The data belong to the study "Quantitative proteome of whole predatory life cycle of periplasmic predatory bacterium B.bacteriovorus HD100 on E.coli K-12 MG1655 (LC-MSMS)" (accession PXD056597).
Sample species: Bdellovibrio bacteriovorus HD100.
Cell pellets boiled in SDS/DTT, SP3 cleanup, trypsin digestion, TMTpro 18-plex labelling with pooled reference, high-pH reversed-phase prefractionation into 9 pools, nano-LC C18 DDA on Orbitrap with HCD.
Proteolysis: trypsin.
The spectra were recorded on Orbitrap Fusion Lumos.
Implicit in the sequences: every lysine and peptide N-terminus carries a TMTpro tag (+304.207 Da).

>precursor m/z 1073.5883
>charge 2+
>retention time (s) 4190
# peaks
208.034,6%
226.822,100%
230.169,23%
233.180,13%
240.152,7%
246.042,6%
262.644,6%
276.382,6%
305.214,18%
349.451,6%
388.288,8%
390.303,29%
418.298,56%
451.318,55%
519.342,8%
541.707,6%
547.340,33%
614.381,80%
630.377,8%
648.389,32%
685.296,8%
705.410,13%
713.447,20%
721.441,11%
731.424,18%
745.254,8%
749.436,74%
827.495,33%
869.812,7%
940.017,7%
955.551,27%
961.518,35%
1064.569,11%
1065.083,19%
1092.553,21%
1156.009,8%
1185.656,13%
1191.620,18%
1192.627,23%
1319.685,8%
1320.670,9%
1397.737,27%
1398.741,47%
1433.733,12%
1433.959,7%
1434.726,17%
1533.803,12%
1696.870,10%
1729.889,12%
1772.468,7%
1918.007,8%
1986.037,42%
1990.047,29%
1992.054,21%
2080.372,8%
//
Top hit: IETTPDMVQNVYK
Estimated confidence: confident
Also possible: none in contention
Mods: only the fixed ones
Calculated monoisotopic mass: 2145.1637 Da
Matched intensity: 62%
Bonds covered: 11 of 12
Protein match: Aconitate hydratase A (leuC, Q6MJJ3)
Residues: 5-17
Protein's organism: Bdellovibrio bacteriovorus
Residues the ladder does not order: P5-D6
Identified fragments: 305.214 whole tag, 390.303 a1, 418.298 b1, 451.318 y1, 519.342 a2, 547.340 b2, 614.381 y2, 630.377 b3-H2O, 648.389 b3, 685.296 PDMVQN internal, 713.447 y3, 721.441 a4, 731.424 b4-H2O, 749.436 b4, 827.495 y4, 955.551 y5, 961.518 b6, 1064.569 p-H2O++, 1065.083 p-NH3++, 1092.553 b7, 1185.656 y7, 1191.620 b8, 1192.627 b8 isotope, 1319.685 b9, 1397.737 y9, 1433.733 b10, 1434.726 b10 isotope